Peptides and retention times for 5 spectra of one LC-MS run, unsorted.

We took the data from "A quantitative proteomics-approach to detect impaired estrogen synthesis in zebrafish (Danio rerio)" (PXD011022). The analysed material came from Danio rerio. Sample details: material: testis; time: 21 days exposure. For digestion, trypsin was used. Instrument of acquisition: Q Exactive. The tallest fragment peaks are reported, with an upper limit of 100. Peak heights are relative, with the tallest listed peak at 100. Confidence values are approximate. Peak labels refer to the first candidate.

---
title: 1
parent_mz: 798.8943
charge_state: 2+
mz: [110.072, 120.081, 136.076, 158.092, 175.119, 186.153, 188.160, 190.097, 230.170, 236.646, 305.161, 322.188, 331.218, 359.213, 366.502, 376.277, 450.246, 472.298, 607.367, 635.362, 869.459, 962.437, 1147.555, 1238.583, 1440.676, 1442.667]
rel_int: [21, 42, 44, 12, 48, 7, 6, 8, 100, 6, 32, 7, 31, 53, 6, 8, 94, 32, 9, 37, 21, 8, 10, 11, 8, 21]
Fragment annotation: 175.119 = y1 +R | 322.188 = y2 +F | 450.246 = y4 +GA | 962.437 = y8 | 1238.583 = y10 +LY | 359.213 = b1 +[+229.1629]-E | 472.298 = b2 +L | 635.362 = b3 +Y | 869.459 = b5 +YA | 1147.555 = b7 +YD | 158.092 = y1-17 | 305.161 = y2-17 | 331.218 = a1 | 607.367 = a3 | 120.081 = immonium F | 136.076 = immonium Y | 230.170 = whole tag
First choice: [+229.1629]-ELYYAYDGAFR - firm
Recorded at 53.9 min

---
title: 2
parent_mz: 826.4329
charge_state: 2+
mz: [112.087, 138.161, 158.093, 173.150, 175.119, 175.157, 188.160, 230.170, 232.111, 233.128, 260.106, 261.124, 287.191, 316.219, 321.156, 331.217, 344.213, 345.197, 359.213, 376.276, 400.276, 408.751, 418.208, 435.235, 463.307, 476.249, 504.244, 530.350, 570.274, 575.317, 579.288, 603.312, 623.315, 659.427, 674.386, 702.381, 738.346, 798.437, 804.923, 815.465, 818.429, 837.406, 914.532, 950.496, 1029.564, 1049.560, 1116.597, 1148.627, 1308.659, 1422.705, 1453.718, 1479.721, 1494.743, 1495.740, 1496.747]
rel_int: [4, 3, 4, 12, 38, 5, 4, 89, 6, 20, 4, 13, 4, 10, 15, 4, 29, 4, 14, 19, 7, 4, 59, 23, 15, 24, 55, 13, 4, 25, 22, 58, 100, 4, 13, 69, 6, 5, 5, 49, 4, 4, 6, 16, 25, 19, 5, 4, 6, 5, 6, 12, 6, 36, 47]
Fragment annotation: 175.119 = y1 +R | 435.235 = y3 +PY | 623.315 = y5 +ST | 738.346 = y6 +D | 837.406 = y7 +V | 950.496 = y8 +L | 1049.560 = y9 +V | 1148.627 = y10 +V | 1308.659 = y11 +C[+57.0215] | 344.213 = b1 +[+229.1629]-N | 504.244 = b2 +C[+57.0215] | 603.312 = b3 +V | 702.381 = b4 +V | 815.465 = b5 +L | 914.532 = b6 +V | 1029.564 = b7 +D | 1116.597 = b8 +S | 158.093 = y1-17 | 321.156 = y2-17 | 418.208 = y3-17 | 798.437 = b5-17 | 316.219 = a1 | 476.249 = a2 | 575.317 = a3 | 674.386 = a4 | 232.111 = internal-C[+57.0215]V-28 | 233.128 = internal-PY-28 | 260.106 = internal-C[+57.0215]V | 261.124 = internal-PY | 112.087 = immonium R-17 | 230.170 = whole tag
First choice: [+229.1629]-NC[+57.0215]VVLVDSTPYR - firm
Recorded at 28.8 min

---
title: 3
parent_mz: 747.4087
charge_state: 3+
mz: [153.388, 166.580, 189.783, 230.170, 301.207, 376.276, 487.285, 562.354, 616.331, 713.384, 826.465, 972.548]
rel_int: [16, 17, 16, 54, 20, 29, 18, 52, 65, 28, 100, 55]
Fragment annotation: 376.276 = y1 +K[+229.1629] | 562.354 = y2 +W | 972.548 = y6 | 301.207 = b1 +[+229.1629]-A | 487.285 = b2 +W | 616.331 = b3 +E | 713.384 = b4 +P | 826.465 = b5 +L | 230.170 = whole tag
First choice: [+229.1629]-AWEPLIEEAPANQWK[+229.1629] - firm
Recorded at 86.2 min

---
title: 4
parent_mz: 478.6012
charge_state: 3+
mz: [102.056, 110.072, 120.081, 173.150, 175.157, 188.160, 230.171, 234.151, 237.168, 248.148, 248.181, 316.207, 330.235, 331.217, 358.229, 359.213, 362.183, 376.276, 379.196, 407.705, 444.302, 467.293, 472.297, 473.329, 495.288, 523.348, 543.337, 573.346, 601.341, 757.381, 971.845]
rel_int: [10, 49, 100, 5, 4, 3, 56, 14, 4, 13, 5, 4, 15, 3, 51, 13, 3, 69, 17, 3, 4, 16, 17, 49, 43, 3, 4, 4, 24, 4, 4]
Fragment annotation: 376.276 = y1 +K[+229.1629] | 473.329 = y2 +P | 237.168 = y2^2 | 358.229 = b1 +[+229.1629]-Q | 495.288 = b2 +H | 248.148 = b2^2 | 757.381 = b4 +FD | 379.196 = b4^2 | 407.705 = b5^2 +G | 330.235 = a1 | 467.293 = a2 | 110.072 = immonium H | 120.081 = immonium F | 230.171 = whole tag
First choice: [+229.1629]-QHFDGFPK[+229.1629] - firm
Recorded at 22.6 min

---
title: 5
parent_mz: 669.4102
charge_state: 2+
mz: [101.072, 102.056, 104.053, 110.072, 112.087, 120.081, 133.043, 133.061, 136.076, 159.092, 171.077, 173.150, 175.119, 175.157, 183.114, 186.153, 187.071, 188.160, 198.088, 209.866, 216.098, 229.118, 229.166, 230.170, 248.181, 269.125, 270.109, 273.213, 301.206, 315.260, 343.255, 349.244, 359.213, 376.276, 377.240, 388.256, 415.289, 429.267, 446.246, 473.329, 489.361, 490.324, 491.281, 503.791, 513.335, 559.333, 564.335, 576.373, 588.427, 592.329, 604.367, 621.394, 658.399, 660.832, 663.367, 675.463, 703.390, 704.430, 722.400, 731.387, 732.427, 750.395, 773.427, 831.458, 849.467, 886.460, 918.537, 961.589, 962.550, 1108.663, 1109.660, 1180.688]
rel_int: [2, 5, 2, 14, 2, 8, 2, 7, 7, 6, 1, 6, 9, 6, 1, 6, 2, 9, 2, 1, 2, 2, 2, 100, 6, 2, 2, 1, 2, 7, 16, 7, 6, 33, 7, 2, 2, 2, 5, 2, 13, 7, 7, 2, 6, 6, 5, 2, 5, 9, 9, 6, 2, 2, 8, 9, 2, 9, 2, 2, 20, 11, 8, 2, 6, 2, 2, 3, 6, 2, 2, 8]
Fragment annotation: 376.276 = y1 +K[+229.1629] | 489.361 = y2 +I | 588.427 = y3 +V | 675.463 = y4 +S | 961.589 = y7 +NTA | 377.240 = b1 +[+229.1629]-F | 491.281 = b2 +N | 592.329 = b3 +T | 663.367 = b4 +A | 750.395 = b5 +S | 849.467 = b6 +V | 962.550 = b7 +I | 831.458 = b6-18 | 349.244 = a1 | 564.335 = a3 | 722.400 = a5 | 120.081 = immonium F | 230.170 = whole tag
First choice: [+229.1629]-FNTASVIK[+229.1629] - firm
Recorded at 33.0 min